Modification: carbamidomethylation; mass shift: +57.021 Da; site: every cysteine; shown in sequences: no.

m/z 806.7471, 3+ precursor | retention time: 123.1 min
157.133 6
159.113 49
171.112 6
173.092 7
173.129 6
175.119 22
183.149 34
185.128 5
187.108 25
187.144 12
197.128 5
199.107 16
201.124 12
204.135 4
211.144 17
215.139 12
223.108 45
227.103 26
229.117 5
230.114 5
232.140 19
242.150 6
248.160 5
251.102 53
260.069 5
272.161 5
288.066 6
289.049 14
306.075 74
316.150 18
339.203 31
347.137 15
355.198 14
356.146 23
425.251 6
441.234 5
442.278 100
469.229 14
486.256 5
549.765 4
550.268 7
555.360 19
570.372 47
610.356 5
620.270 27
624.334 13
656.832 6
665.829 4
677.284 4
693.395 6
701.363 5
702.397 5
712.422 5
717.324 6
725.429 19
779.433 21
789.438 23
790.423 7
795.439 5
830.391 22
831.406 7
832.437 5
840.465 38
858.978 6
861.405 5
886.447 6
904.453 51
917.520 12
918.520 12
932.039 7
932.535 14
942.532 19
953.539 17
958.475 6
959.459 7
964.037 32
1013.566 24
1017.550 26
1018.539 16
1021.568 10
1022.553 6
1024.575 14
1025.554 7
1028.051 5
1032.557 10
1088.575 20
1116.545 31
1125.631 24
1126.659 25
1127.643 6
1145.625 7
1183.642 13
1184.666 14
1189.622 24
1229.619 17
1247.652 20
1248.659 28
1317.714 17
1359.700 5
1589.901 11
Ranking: unassigned
Measured neutral mass: 2417.219 Da

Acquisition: enzyme=trypsin. Instrument: Q Exactive.